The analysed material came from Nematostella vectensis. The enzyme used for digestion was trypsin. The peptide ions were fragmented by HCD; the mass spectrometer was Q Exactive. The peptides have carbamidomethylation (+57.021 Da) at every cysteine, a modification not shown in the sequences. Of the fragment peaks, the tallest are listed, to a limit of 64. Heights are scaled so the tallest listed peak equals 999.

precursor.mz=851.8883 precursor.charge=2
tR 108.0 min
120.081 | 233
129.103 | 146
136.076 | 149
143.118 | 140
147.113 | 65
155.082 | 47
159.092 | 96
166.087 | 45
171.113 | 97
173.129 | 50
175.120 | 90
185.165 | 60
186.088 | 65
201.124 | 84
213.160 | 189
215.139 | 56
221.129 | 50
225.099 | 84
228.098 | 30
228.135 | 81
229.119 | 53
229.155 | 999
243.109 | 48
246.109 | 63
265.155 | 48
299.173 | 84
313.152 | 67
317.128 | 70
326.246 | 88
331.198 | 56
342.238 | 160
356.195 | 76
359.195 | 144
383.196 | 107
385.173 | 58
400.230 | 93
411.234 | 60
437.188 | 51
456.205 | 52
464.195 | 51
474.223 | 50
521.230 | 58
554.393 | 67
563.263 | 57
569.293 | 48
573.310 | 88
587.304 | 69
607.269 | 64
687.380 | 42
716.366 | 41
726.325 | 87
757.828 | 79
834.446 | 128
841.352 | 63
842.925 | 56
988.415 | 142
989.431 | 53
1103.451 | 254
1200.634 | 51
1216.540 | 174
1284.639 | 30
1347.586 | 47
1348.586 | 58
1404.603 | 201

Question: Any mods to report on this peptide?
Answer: Nope.

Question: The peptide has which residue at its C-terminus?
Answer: R = arginine.

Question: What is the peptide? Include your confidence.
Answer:
1. AVQGMLDFDYVCER, 0.99

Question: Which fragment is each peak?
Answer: 175.120 [y1], 464.195 [y3], 563.263 [y4], 726.325 [y5], 841.352 [y6], 988.415 [y7], 1103.451 [y8], 1216.540 [y9], 1347.586 [y10], 1404.603 [y11], 171.113 [b2], 299.173 [b3], 356.195 [b4], 757.828 [y12-H2O++], 143.118 [a2], 317.128 [int(QGM)], 120.081 [F immonium], 136.076 [Y immonium], 1348.586 [y10 M+1]

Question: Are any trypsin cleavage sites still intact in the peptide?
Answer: No site was missed.

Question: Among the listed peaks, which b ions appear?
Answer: b2, b3 and b4.

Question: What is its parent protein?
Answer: ATP-citrate synthase (NEMVEDRAFT_v1g211386, A7SFA3), residues 489 to 502.

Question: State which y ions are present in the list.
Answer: y1, y3, y4, y5, y6, y7, y8, y9, y10 and y11.